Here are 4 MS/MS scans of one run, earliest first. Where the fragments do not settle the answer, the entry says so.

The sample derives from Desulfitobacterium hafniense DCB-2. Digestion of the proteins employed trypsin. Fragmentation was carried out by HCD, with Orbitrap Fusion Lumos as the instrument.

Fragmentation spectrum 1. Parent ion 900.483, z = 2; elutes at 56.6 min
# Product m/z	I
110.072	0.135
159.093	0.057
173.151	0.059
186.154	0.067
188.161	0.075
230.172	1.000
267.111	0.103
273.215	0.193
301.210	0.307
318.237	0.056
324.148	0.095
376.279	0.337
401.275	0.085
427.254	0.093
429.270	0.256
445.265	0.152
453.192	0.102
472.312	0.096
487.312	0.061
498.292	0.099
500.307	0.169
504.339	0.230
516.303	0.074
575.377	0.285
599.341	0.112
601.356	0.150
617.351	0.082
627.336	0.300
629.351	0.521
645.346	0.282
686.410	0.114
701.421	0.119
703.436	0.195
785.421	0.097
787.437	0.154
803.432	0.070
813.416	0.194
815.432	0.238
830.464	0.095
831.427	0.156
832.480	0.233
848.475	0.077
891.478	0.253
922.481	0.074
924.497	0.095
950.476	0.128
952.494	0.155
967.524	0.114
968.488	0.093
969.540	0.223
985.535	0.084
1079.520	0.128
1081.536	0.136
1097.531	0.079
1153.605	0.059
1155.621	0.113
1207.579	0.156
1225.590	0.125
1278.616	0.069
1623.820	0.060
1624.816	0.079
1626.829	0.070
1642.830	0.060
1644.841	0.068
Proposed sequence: no confident match

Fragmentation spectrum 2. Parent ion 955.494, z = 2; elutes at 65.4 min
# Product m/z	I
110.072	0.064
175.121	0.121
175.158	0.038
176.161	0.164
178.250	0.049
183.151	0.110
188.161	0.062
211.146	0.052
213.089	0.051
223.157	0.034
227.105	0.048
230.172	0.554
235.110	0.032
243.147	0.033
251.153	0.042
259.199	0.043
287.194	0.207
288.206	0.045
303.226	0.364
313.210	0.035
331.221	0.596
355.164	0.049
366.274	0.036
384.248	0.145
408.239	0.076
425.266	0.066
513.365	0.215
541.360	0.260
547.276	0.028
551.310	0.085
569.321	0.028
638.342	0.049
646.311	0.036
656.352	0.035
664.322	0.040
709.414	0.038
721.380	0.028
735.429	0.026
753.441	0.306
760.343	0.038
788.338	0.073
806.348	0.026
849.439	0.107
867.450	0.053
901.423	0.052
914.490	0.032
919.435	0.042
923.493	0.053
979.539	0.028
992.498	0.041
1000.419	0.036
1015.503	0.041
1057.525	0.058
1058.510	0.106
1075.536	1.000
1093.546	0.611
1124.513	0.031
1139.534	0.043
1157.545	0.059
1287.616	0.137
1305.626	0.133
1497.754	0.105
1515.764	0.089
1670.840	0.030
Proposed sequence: no confident match

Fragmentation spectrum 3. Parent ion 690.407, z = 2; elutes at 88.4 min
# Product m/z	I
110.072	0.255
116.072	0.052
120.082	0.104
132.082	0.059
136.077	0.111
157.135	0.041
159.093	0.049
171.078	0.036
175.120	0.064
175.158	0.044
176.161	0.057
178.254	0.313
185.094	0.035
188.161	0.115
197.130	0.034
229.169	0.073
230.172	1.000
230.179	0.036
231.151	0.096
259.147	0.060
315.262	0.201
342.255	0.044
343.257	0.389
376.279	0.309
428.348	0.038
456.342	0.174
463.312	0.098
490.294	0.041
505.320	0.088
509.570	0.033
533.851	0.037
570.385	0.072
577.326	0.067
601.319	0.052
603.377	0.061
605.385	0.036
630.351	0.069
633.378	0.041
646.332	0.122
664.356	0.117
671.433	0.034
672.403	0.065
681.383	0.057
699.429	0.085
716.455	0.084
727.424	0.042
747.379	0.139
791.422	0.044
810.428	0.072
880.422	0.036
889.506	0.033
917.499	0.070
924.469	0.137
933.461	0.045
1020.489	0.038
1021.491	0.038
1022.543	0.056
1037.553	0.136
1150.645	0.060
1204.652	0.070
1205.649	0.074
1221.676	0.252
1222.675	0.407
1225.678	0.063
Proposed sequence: (+229.16)-LLNEW(+31.99)SK(+229.16) - probable
Taxon: Desulfitobacterium hafniense
Peak assignments:
ion	m/z
whole tag	230.17
b1	343.26
y1	376.28
a1	315.26
b2	456.34
y5	924.47
y6	1037.55
y3-NH3	664.36
y2	463.31
b4	699.43
y4	810.43
b3	570.39
b5	917.50
y3	681.38
Imm-W	159.09
a2	428.35
a4	671.43
a5	889.51

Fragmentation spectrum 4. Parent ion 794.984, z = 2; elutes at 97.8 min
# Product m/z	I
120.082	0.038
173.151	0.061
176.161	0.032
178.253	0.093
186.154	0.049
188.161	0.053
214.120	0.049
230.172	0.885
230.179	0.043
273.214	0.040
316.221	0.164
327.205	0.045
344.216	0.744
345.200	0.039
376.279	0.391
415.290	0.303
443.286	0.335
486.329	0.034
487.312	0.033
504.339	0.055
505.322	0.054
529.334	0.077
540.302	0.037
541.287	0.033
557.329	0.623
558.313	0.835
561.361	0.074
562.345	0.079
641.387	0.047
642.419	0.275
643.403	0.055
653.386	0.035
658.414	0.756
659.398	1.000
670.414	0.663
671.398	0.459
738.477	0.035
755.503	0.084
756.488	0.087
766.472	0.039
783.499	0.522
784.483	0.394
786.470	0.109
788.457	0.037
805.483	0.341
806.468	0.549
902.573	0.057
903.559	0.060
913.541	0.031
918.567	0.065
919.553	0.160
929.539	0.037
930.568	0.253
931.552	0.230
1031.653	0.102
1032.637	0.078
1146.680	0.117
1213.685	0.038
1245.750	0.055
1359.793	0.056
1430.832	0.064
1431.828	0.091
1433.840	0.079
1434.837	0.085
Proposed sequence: (+229.16)-NVN(+0.98)LIFPGQK(+229.16) - uncertain; or (+229.16)-NVNLIFPGQ(+0.98)K(+229.16) - outside chance
Taxon: Desulfitobacterium hafniense
Peak assignments (first sequence):
ion	m/z
whole tag	230.17
b3	558.31
y4	658.41
b1	344.22
b4	671.40
b5	784.48
y1	376.28
y5	805.48
b2	443.29
a2	415.29
b6	931.55
a1	316.22
y8	1146.68
prec-NH3²⁺	786.47
y7	1031.65
a5	756.49
y3	561.36
y6	918.57
a6	903.56
y9	1245.75
a4	643.40
y2	504.34
y4-NH3	641.39
b5-H2O	766.47
b9	1213.69
Imm-F	120.08
b3-H2O	540.30
y5-NH3	788.46
b4-H2O	653.39
y2-H2O	486.33
y2-NH3	487.31
b3-NH3	541.29
b6-H2O	913.54